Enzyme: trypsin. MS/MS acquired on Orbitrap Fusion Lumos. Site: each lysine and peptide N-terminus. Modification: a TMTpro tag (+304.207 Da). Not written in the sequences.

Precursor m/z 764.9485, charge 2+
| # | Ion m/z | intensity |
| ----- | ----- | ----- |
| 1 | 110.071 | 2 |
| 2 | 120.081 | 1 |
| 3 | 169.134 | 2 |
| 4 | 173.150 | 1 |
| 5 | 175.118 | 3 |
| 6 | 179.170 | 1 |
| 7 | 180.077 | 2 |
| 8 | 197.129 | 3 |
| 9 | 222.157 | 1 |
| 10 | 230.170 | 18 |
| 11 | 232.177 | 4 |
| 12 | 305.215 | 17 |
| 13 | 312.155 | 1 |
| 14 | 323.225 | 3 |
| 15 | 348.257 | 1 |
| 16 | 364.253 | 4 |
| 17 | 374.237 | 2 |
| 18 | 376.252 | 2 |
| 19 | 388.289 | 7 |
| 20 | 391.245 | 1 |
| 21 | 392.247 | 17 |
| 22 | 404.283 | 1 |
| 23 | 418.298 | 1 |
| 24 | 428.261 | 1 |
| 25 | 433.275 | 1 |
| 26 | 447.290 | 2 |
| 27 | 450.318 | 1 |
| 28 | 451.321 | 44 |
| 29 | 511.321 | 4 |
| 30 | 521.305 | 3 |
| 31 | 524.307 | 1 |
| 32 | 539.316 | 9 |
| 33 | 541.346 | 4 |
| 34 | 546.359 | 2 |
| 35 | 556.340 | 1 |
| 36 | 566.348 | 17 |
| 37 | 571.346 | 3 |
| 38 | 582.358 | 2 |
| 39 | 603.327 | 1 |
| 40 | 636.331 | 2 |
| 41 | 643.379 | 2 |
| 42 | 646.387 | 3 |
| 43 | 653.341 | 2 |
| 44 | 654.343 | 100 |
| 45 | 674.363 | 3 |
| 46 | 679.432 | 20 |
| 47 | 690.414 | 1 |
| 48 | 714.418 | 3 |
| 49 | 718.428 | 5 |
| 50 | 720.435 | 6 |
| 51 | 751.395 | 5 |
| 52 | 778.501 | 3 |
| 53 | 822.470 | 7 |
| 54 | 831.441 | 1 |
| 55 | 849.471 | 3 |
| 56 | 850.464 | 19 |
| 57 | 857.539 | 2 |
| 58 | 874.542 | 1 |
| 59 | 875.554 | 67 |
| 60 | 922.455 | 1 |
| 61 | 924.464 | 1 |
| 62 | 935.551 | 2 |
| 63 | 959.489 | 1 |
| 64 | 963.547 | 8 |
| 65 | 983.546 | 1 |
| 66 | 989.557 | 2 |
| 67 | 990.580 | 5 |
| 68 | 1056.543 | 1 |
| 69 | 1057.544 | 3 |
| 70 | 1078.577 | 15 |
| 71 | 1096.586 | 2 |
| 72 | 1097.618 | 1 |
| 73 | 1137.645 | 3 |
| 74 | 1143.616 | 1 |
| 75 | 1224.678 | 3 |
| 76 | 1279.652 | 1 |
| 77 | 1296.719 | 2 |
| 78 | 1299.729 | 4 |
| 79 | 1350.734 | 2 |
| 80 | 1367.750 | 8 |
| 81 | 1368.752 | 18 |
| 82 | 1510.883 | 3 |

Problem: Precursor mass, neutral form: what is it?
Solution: (m/z − 1.00728) × 2 = 1527.882 Da.

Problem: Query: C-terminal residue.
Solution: Lysine, written K.

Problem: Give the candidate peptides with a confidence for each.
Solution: SFDPVLDK (99%)

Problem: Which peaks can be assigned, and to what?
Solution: y_1 at 451.321, y_2 at 566.348, y_3 at 679.432, y_4 at 778.501, y_5 at 875.554, y_6 at 990.580, y_7 at 1137.645, b_1 at 392.247, b_2 at 539.316, b_3 at 654.343, b_4 at 751.395, b_5 at 850.464, b_6 at 963.547, b_7 at 1078.577, y_5-H2O at 857.539, b_2-H2O at 521.305, b_3-H2O at 636.331, a_1 at 364.253, a_2 at 511.321, a_5 at 822.470, a_6 at 935.551, internal-PV-CO at 169.134, internal-PV at 197.129, internal-DPV at 312.155, F immonium at 120.081, whole tag at 305.215

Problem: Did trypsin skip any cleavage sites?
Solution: No missed cleavages.

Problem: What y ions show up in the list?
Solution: y1, y2, y3, y4, y5, y6 and y7.